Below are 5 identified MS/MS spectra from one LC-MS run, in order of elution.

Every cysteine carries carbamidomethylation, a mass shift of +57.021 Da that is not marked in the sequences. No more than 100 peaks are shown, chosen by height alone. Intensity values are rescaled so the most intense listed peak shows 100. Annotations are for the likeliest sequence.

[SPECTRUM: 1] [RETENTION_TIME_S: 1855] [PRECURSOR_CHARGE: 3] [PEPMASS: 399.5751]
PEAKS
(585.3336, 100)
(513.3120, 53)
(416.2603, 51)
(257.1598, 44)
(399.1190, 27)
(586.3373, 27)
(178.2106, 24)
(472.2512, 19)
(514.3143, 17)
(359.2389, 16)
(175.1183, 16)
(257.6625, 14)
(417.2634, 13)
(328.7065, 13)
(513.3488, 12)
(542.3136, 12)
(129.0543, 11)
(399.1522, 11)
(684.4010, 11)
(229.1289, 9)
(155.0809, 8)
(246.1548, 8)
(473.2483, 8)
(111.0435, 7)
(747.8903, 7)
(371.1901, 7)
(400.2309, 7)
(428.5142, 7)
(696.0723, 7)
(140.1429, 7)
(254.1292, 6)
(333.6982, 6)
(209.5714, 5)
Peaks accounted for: 175.12: y1 +R, 246.15: y2 +A, 359.24: y3 +I, 416.26: y4 +G, 513.31: y5 +P, 257.16: y5++, 542.31: y10++, 585.33: b5, 684.40: b6 +V, 229.13: y2-NH3, 333.70: b6-H2O++, 155.08: internal PG, 472.25: internal SRLD, 257.66: y5++ M+1, 417.26: y4 M+1, 514.31: y5 M+1, 586.34: b5 M+1
Best match: LSRLDVPGIAR (confidence 99%)
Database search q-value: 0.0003

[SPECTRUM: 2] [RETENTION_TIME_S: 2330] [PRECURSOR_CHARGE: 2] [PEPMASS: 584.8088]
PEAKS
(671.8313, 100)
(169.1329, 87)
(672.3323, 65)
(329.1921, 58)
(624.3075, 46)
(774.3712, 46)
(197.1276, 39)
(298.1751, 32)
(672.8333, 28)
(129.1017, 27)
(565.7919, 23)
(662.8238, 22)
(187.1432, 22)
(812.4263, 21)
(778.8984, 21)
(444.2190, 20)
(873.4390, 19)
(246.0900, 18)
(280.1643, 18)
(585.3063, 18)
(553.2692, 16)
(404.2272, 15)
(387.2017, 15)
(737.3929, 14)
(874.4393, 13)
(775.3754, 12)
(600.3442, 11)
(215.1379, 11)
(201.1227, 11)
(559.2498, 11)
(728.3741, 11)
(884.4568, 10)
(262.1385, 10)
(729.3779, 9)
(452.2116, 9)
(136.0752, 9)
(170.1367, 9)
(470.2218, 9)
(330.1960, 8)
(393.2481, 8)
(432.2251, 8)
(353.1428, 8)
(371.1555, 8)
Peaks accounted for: 553.27: y4, 624.31: y5 +A, 737.39: y6 +L, 884.46: y7 +F, 432.23: b4, 404.23: a4, 136.08: Imm-Y
Best match: LGNFLASYRQ (confidence 90%)
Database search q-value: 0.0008

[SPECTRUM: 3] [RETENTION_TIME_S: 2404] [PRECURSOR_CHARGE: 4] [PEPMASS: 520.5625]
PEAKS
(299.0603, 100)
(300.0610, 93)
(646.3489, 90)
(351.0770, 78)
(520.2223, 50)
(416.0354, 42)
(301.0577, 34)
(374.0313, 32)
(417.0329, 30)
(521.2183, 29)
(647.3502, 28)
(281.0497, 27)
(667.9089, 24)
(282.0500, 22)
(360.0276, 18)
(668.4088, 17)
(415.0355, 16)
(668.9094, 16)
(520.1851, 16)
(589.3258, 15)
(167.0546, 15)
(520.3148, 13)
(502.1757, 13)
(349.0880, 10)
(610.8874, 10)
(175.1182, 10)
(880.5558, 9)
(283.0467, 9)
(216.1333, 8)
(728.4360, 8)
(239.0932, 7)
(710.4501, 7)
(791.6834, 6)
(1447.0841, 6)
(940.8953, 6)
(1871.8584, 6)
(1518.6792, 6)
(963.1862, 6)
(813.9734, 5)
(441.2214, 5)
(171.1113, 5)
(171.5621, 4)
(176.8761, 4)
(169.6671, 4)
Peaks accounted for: 175.12: y1 +R, 589.33: y5, 646.35: y6 +G, 216.13: b2 +SK, 710.45: b7, 880.56: b9 +AV, 610.89: b13++, 667.91: b14++ +N, 647.35: y6 M+1, 668.41: b14++ M+1, 668.91: b14++ M+2
Best match: SKKPIGVAVLGLGNVGSEVVR (confidence 90%)
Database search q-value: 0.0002

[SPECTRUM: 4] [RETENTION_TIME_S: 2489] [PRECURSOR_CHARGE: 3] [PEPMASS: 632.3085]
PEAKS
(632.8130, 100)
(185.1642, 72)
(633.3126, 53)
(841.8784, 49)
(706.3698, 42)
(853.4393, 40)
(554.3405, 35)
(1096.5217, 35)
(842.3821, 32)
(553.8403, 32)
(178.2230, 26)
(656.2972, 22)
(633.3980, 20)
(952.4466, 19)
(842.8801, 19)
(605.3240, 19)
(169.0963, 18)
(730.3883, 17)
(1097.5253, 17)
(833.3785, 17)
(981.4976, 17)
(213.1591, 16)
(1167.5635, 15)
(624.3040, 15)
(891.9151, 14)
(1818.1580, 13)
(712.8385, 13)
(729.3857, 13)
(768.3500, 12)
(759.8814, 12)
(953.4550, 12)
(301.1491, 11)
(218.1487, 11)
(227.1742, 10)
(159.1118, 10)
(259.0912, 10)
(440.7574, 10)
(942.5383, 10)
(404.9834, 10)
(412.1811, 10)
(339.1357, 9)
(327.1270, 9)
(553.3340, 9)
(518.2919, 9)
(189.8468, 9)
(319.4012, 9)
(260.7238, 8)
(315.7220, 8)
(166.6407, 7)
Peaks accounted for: 218.15: y2 +AK, 159.11: y3++ +V, 656.30: y11++, 712.84: y12++ +L, 841.88: y14++ +EE, 213.16: b2 +LV, 768.35: y13-H2O++, 185.16: a2, 842.38: y14++ M+1, 842.88: y14++ M+2
Best match: LVEELEDACDKFEVAK (confidence 90%)
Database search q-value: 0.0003

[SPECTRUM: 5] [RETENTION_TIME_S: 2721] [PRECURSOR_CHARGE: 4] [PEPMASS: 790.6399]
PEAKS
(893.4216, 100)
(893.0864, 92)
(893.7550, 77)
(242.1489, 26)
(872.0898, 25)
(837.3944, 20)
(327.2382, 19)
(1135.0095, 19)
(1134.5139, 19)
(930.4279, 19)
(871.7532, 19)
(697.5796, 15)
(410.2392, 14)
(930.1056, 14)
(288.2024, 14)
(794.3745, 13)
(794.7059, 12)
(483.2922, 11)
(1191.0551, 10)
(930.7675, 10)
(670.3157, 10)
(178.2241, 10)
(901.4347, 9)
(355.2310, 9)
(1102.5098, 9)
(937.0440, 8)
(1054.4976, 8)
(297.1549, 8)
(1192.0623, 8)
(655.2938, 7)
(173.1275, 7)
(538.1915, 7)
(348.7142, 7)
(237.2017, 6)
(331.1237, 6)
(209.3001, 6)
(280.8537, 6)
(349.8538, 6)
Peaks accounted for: 288.20: y2 +LR, 1054.50: y18++, 1134.51: y19++ +C, 1191.06: y20++ +I, 794.37: y20+++, 893.09: y24+++, 242.15: b3 +LAG, 355.23: b4 +L, 483.29: b5 +Q, 1102.51: y19-CH4SO++, 327.24: a4, 297.15: internal QPA, 410.24: internal LQPA, 794.71: y20+++ M+1, 893.42: y24+++ M+1, 893.76: y24+++ M+2, 1135.01: y19++ M+1
Best match: LAGLQPAGAICEIVSQKDEGDM[+15.9949]ARTDELR (confidence 90%)
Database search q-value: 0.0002

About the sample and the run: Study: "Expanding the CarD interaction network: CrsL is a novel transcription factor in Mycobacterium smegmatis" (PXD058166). Taxonomy: Mycolicibacterium smegmatis. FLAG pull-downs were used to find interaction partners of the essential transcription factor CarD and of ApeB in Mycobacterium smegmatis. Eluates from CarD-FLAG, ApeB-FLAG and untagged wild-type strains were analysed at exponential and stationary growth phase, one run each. Sample details: material: cells; genotype: wild type (untagged); time: stationary phase (24 h); medium: Middlebrook 7H9 with 0.2% glycerol and 0.05% Tween 80; extract: anti-FLAG immunoprecipitation eluate. Proteolytic enzyme: trypsin. Spectra from Orbitrap Fusion Lumos, fragmentation method HCD.